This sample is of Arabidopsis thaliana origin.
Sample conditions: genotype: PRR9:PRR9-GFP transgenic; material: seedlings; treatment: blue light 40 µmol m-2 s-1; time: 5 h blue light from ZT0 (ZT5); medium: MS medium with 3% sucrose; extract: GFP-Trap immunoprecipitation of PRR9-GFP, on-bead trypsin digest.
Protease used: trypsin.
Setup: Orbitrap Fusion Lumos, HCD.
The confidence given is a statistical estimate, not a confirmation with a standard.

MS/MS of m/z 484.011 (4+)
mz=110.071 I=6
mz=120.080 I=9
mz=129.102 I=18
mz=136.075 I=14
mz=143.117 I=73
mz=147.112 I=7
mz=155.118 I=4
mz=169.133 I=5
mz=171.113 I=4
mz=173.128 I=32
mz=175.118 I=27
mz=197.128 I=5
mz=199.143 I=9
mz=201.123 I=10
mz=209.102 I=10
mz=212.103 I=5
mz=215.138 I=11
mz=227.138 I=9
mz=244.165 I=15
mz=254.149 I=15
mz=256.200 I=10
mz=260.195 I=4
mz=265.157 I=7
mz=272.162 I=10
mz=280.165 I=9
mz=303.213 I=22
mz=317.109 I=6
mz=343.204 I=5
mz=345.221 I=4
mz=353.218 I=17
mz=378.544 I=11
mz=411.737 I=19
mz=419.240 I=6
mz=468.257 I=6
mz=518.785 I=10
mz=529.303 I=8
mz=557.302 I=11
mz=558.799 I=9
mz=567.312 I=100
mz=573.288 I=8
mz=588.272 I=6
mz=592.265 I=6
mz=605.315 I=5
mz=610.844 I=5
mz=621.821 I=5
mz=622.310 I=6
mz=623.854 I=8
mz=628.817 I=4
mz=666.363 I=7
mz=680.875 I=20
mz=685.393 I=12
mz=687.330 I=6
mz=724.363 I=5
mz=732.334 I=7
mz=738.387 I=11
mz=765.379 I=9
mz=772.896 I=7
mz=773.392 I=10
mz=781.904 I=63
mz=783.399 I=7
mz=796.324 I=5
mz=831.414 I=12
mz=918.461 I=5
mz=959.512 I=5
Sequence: (cam)-ITVSDNLPVDRHPEKR (confidence 80%); alternatively none of these (confidence 20%)
Neutral mass: 1932.015 Da
Explained peaks: {"567.312": "y9++", "143.117": "a1", "781.904": "y13++", "173.128": "int(TV-CO)", "175.118": "y1", "303.213": "y2", "680.875": "y11++", "411.737": "y6++", "353.218": "b3-H2O", "244.165": "a2", "254.149": "b2-H2O", "378.544": "y9+++", "738.387": "y12++", "201.123": "int(TV)", "773.392": "y13-NH3++", "518.785": "y8++", "272.162": "b2", "558.799": "y9-NH3++", "573.288": "b5", "623.854": "y10++", "529.303": "y4", "265.157": "y4++", "666.363": "y5", "772.896": "y13-H2O++", "110.071": "imm H", "468.257": "int(PVDR)", "687.330": "b6", "317.109": "int(SDN)", "169.133": "int(PV-CO)", "605.315": "int(PVDRH)", "197.128": "int(PV)", "171.113": "b1"}